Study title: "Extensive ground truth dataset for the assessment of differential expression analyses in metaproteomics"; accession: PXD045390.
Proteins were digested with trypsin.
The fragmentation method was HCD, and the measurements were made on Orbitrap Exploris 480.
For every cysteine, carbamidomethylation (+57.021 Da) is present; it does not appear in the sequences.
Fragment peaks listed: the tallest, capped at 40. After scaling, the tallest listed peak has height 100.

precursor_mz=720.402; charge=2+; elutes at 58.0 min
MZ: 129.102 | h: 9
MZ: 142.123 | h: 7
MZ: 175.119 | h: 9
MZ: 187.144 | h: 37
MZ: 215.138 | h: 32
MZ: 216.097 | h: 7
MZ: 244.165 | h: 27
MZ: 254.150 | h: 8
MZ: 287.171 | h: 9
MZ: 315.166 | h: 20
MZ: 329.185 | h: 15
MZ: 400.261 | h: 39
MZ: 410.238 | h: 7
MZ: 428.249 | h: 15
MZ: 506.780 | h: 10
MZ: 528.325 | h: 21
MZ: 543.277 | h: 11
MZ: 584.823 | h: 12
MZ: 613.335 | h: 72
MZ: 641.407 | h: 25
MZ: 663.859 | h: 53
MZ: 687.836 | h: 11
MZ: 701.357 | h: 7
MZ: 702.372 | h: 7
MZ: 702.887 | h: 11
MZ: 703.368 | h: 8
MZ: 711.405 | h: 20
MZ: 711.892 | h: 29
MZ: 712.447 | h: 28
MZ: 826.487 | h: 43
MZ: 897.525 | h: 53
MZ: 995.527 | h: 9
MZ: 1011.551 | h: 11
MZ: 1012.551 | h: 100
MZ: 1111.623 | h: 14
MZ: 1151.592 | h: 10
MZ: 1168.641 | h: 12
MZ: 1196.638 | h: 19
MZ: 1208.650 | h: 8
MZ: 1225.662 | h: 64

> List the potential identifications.
LTGGVDANALQRPK
Conf.: very high
Other candidates: -

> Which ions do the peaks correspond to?
129.102 (y1-H2O) | 187.144 (a2) | 215.138 (b2) | 216.097 (int(TGG)) | 244.165 (y2) | 254.150 (b3-H2O) | 315.166 (int(TGGV)) | 329.185 (b4) | 400.261 (y3) | 410.238 (b5-H2O) | 428.249 (b5) | 506.780 (y9^2+) | 528.325 (y4) | 543.277 (b6) | 584.823 (y11^2+) | 613.335 (y12^2+) | 641.407 (y5) | 663.859 (y13^2+) | 711.892 (prec-NH3^2+) | 712.447 (y6) | 826.487 (y7) | 897.525 (y8) | 995.527 (y9-NH3) | 1012.551 (y9) | 1111.623 (y10) | 1168.641 (y11) | 1196.638 (b12) | 1225.662 (y12)

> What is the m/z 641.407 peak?
It is y5 at m/z 641.407: the last 5 residues (LQRPK), charge 1+.

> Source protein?
Transcription termination factor Rho (rho, Q1MA17, Rhizobium johnstonii), residues 288 to 301 (not unique: other genes encoding it, 1).

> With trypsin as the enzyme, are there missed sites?
No missed cleavages.